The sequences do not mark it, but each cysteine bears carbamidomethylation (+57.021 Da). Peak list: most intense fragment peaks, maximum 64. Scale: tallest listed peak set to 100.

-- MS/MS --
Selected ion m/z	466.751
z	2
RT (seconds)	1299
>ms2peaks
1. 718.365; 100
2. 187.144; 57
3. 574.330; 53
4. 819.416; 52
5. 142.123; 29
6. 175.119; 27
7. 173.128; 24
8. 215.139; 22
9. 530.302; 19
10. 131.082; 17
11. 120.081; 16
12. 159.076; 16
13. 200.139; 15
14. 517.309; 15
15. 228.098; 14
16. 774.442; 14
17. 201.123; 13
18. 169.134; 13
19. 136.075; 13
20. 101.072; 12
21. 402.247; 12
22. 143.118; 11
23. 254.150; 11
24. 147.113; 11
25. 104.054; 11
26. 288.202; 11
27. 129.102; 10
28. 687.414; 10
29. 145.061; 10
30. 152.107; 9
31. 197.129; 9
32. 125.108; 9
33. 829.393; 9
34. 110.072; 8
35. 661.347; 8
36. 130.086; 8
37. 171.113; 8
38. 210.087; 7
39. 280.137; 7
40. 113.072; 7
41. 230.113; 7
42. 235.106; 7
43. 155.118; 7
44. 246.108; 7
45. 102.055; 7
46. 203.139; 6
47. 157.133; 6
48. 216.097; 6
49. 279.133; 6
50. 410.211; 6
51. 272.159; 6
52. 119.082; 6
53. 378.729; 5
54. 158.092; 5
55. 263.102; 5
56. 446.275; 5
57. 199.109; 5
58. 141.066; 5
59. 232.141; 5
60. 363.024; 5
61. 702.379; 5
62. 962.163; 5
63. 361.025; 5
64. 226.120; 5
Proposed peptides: {"LTGMQNIR": "confident"}
Formula: C38H69N13O12S; Theoretical neutral mass: 931.4909 Da; Intensity explained: 47%; Cleavages seen: 7 of 7; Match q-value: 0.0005; Specificity: one end was not made by the enzyme
Marked peaks:
immonium Q 101.072
immonium M 104.054
TG-CO internal 131.082
TG-H2O internal 141.066
y1-NH3 158.092
TG internal 159.076
y1 175.119
a2 187.144
b2-H2O 197.129
b2 215.139
b3-H2O 254.150
b3 272.159
y2 288.202
y3 402.247
y7^2 410.211
y4 530.302
y5 661.347
y6 718.365
y7 819.416

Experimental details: Cleavage enzyme: trypsin. For these measurements the instrument was Q Exactive HF and fragmentation was done by HCD.